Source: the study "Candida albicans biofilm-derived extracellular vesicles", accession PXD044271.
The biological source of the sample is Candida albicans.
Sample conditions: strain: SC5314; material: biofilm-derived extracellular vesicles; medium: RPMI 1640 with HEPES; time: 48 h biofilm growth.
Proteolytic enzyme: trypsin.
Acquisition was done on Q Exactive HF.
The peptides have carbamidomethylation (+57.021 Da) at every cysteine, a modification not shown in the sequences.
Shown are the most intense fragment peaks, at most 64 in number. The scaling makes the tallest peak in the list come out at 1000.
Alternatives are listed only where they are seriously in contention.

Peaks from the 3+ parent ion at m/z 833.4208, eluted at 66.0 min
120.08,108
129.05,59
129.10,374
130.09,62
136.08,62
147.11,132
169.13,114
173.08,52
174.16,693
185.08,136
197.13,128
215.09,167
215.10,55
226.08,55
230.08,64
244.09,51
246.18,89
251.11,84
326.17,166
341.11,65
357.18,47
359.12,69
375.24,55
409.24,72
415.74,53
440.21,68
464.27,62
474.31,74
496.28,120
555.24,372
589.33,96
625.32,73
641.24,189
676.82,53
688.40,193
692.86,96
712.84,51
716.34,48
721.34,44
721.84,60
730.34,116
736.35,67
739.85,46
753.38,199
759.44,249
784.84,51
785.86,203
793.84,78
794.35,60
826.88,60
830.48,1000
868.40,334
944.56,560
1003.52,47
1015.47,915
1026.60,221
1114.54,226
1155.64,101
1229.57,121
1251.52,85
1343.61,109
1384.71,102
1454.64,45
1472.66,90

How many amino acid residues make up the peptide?
Length: 22 residues.

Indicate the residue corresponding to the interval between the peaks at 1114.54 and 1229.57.
Taking the difference yields 115.03, in agreement with aspartate (D), residue mass 115.03.

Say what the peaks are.
147.11 [y1 +K]; 246.18 [y2 +V]; 409.24 [y3 +Y]; 496.28 [y4 +S]; 625.32 [y5 +E]; 753.38 [y6 +Q]; 868.40 [y7 +D]; 1015.47 [y8 +F]; 1114.54 [y9 +V]; 1229.57 [y10 +D]; 1343.61 [y11 +N]; 1472.66 [y12 +E]; 375.24 [b3 +KFV]; 474.31 [b4 +V]; 589.33 [b5 +D]; 688.40 [b6 +V]; 759.44 [b7 +A]; 830.48 [b8 +A]; 415.74 [b8^2]; 464.27 [b9^2 +P]; 1026.60 [b10 +V]; 1155.64 [b11 +E]; 1384.71 [b13 +ND]; 692.86 [b13^2]; 129.10 [y1-H2O]; 130.09 [y1-NH3]; 736.35 [y6-NH3]; 1454.64 [y12-H2O]; 169.13 [internal-PV-CO]; 197.13 [internal-PV]; 215.10 [internal-VD]; 226.08 [internal-EN-H2O]; 230.08 [internal-ND]; 244.09 [internal-EN]; 326.17 [internal-PVE]; 341.11 [internal-END-H2O]; 357.18 [internal-DVAA]; 359.12 [internal-END]; 440.21 [internal-PVEN]; 555.24 [internal-PVEND]; 120.08 [immonium F]; 136.08 [immonium Y]

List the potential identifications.
1. KFVVDVAAPVENDVFDQESYVK | 0.99

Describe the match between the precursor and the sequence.
Error +1.2 ppm vs. calculated m/z 833.4198.

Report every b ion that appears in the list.
b3, b4, b5, b6, b7, b8, b9, b10, b11 and b13.